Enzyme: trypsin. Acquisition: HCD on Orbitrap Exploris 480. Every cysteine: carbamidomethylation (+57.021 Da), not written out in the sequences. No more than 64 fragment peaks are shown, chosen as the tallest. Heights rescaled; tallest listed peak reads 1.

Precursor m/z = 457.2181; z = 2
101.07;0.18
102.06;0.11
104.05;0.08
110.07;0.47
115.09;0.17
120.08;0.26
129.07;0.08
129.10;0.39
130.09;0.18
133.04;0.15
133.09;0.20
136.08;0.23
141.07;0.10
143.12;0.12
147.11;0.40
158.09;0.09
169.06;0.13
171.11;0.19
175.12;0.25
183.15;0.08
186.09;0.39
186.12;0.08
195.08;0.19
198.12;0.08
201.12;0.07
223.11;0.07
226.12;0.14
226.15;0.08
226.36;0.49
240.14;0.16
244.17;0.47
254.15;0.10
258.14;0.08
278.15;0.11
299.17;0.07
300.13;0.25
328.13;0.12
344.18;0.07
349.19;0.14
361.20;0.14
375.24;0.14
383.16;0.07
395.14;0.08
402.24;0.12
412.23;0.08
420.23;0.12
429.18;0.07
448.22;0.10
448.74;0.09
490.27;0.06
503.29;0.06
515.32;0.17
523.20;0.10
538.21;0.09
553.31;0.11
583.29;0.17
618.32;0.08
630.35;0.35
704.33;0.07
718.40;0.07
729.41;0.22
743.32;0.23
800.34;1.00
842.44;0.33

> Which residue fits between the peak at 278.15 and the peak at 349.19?
That is a gap of 71.04, so it matches alanine (A) (residue mass 71.04).

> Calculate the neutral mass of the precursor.
Result 912.422 Da; calc: (m/z − 1.00728) × 2.

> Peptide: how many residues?
Peptide length = 8 residues.

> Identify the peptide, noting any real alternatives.
IGCYAAMK (0.99)

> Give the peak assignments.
[(800.34, "y7"), (147.11, "y1"), (129.10, "y1-H2O"), (743.32, "y6"), (136.08, "imm(Y)"), (171.11, "b2"), (130.09, "y1-NH3"), (583.29, "y5"), (133.04, "imm(C(cam))"), (349.19, "y3"), (143.12, "a2"), (420.23, "y4"), (278.15, "y2"), (104.05, "imm(M)"), (395.14, "int. CYA")]
Probable second peptide in the scan: ANVDISAPK, 2+, precursor 457.75. Ions: b2 186.09, y2 244.17, y4 402.24, y5 515.32, y6 630.35, y7 729.41